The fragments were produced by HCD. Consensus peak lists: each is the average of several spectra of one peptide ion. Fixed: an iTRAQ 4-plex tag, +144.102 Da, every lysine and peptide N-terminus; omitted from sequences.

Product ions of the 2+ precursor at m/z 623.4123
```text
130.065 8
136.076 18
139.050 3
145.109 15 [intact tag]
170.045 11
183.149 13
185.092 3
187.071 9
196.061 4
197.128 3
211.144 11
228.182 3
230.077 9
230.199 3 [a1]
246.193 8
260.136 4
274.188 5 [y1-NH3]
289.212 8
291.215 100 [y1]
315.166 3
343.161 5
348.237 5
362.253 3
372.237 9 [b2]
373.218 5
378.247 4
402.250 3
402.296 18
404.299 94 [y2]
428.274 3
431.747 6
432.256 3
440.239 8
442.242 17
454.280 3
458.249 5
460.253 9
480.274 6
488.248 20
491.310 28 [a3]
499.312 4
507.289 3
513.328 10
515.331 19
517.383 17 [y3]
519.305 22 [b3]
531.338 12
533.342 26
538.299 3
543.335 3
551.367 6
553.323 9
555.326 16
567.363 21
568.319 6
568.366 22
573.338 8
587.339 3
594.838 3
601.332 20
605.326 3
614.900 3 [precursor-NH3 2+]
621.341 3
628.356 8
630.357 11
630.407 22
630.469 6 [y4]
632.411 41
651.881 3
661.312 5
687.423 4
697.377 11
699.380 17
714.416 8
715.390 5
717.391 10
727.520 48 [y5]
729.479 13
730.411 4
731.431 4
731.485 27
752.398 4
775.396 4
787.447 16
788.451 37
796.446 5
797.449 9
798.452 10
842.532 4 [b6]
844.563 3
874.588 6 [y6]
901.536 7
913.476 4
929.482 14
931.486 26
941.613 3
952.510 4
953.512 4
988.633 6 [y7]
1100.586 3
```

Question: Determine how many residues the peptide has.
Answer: Residue count: 8.

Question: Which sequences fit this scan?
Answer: LNFPLLIK [very strong]